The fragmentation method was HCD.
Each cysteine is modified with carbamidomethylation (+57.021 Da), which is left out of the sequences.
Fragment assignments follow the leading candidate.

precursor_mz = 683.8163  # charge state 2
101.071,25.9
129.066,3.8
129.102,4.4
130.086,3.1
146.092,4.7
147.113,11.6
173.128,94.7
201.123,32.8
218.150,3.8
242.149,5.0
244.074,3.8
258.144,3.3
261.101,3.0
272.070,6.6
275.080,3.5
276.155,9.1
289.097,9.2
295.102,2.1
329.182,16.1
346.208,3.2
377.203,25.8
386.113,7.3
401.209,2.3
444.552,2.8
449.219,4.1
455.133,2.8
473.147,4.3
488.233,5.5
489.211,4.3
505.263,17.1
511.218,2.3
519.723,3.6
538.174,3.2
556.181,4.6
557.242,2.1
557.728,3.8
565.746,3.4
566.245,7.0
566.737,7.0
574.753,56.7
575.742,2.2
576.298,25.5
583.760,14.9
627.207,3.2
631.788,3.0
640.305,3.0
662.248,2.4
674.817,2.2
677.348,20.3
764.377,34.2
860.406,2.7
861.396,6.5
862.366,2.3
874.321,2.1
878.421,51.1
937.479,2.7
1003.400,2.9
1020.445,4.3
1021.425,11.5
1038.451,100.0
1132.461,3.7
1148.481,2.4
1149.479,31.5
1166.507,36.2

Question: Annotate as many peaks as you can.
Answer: {"y1": 147.11, "y2": 276.16, "y3": 377.20, "y4": 505.26, "y5": 576.30, "y6": 677.35, "y7": 764.38, "y8": 878.42, "y9": 1038.45, "y10": 1166.51, "y10++": 583.76, "y11++": 640.31, "b2": 201.12, "b3": 329.18, "b4": 489.21, "b8": 862.37, "y1-H2O": 129.10, "y1-NH3": 130.09, "y2-H2O": 258.14, "y4-NH3": 488.23, "y8-H2O": 860.41, "y8-NH3": 861.40, "y9-H2O": 1020.45, "y9-NH3": 1021.43, "y9-NH3++": 511.22, "y10-NH3": 1149.48, "y10-H2O++": 574.75, "y11-NH3++": 631.79, "a2": 173.13, "precursor-H2O++": 674.82, "internal LQ": 242.15, "internal QC-CO": 261.10, "internal CN": 275.08, "internal QC": 289.10, "immonium Q": 101.07}

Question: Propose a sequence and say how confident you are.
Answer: {"SLQCNSTAQTEK": 0.99}

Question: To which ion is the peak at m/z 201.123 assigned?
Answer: m/z 201.123 is identified as b2, representing the first 2 residues (SL), charge 1+.

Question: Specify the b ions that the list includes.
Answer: b2, b3, b4 and b8.